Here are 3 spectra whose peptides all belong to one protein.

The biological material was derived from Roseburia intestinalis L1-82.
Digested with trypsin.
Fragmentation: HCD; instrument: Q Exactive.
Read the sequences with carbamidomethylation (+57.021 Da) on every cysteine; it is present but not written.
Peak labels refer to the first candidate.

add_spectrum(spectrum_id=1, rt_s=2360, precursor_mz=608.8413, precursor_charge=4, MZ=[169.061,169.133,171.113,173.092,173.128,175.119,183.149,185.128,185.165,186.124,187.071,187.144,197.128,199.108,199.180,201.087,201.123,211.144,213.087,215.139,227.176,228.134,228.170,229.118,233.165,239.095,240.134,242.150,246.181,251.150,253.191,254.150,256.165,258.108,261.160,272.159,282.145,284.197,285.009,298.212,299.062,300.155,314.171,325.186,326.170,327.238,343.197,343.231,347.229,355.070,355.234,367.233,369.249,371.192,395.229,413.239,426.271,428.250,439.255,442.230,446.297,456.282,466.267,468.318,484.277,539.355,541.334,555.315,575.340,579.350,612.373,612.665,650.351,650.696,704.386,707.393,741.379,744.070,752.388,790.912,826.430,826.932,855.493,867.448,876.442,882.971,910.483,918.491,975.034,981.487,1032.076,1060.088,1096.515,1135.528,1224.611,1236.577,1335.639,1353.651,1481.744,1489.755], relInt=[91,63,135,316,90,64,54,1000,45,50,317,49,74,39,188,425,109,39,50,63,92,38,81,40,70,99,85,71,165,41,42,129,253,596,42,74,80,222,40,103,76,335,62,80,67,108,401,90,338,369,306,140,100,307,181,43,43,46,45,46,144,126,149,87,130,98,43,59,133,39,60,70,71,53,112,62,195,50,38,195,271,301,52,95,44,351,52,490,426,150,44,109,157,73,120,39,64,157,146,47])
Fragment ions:
246.181: y2 +VK
347.229: y3 +T
446.297: y4 +V
575.340: y5 +E
704.386: y6 +E
867.448: y7 +Y
981.487: y8 +N
1096.515: y9 +D
1224.611: y10 +K
1353.651: y11 +E
1481.744: y12 +K
741.379: y12++
790.912: y13++ +V
826.430: y14++ +A
882.971: y15++ +L
918.491: y16++ +A
612.665: y16+++
975.034: y17++ +I
650.351: y17+++
1060.088: y19++ +GI
185.128: b2 +IA
314.171: b3 +E
371.192: b4 +G
484.277: b5 +I
228.170: y2-H2O
215.139: y4-NH3++
1335.639: y11-H2O
466.267: b5-H2O
579.350: b6-H2O
343.197: a4
456.282: a5
169.061: internal-EG-H2O
171.113: internal-GI
173.092: internal-AE-CO
173.128: internal-VT-CO
187.071: internal-EG
199.180: internal-II-CO
201.087: internal-AE
201.123: internal-VT
227.176: internal-II
229.118: internal-EV
256.165: internal-ALA
258.108: internal-AEG
282.145: internal-EGI-H2O
284.197: internal-GII
298.212: internal-IIA
300.155: internal-EGI
355.234: internal-GIIA
369.249: internal-IALA
413.239: internal-EGII
428.250: internal-AVKE
826.932: y14++ 13C
Match: IAEGIIALAVKEKDNYEEVTVK [0.99]

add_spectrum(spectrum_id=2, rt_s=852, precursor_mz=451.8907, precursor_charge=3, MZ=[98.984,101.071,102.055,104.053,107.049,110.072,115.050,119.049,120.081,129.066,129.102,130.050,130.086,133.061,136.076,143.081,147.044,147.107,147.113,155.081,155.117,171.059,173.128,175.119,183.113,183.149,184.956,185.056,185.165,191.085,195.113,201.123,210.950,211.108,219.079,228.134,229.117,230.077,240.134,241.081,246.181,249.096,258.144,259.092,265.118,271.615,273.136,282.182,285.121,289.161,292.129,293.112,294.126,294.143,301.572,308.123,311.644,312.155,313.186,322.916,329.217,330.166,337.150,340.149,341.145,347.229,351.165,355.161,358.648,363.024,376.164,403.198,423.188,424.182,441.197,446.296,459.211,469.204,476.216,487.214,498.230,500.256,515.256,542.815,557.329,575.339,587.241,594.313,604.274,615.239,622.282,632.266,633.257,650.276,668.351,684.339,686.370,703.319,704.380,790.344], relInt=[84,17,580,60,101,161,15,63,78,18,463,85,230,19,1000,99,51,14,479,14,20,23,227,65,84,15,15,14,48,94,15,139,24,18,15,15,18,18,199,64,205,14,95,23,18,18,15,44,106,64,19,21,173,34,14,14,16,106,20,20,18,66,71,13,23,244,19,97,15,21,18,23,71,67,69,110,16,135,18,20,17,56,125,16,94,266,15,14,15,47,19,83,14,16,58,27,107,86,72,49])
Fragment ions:
147.113: y1 +K
246.181: y2 +V
347.229: y3 +T
446.296: y4 +V
575.339: y5 +E
704.380: y6 +E
258.144: b2 +EK
487.214: b4 +DN
650.276: b5 +Y
604.274: b10++
129.102: y1-H2O
130.086: y1-NH3
329.217: y3-H2O
557.329: y5-H2O
686.370: y6-H2O
240.134: b2-H2O
355.161: b3-H2O
469.204: b4-H2O
632.266: b5-H2O
102.055: a1
622.282: a5
173.128: internal-VT-CO
183.113: internal-VT-H2O
201.123: internal-VT
211.108: internal-EV-H2O
229.117: internal-EV
230.077: internal-DN
241.081: internal-EE-H2O
259.092: internal-EE
265.118: internal-YE-CO
293.112: internal-YE
312.155: internal-EVT-H2O
330.166: internal-EVT
459.211: internal-EEVT
136.076: imm. Y
Match: EKDNYEEVTVK [0.99]

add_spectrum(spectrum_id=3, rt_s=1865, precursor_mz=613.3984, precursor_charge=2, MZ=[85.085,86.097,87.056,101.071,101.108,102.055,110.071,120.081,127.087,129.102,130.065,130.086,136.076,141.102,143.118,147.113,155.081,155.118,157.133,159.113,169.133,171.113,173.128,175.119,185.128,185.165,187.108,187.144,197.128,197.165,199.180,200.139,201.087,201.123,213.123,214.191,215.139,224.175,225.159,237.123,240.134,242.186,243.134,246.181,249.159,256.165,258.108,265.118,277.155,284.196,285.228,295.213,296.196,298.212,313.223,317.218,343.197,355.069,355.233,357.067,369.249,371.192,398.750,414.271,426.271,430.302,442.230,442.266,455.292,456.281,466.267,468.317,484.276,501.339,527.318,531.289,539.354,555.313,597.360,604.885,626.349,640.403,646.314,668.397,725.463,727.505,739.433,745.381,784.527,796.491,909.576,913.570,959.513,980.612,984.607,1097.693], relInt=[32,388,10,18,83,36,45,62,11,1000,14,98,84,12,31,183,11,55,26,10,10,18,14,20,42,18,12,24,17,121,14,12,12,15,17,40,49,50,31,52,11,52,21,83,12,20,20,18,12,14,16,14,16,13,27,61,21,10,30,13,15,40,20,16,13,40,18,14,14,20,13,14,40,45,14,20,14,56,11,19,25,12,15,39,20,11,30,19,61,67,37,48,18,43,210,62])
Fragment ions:
147.113: y1 +K
246.181: y2 +V
317.218: y3 +A
430.302: y4 +L
501.339: y5 +A
727.505: y7 +II
784.527: y8 +G
913.570: y9 +E
984.607: y10 +A
1097.693: y11 +I
242.186: b2 +KI
313.223: b3 +A
442.266: b4 +E
796.491: b8
398.750: b8++
909.576: b9 +L
455.292: b9++
980.612: b10 +A
129.102: y1-H2O
130.086: y1-NH3
224.175: b2-H2O
225.159: b2-NH3
295.213: b3-H2O
296.196: b3-NH3
101.108: a1
214.191: a2
285.228: a3
414.271: a4
604.885: parent-NH3++
143.118: internal-GI-CO
157.133: internal-IA-CO
171.113: internal-GI
185.128: internal-IA
201.087: internal-AE
256.165: internal-ALA
258.108: internal-AEG
284.196: internal-GII
298.212: internal-IIA
355.233: internal-GIIA
369.249: internal-IALA
371.192: internal-IAEG
86.097: imm. L/I
102.055: imm. E
Match: KIAEGIIALAVK [0.99]

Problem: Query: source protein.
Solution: Large ribosomal subunit protein bL17 (rplQ, C7GCX2).

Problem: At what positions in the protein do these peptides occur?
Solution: KIAEGIIALAVK (43-54), IAEGIIALAVKEKDNYEEVTVK (44-65), EKDNYEEVTVK (55-65).

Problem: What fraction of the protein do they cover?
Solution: 23 of its 178 residues (13%).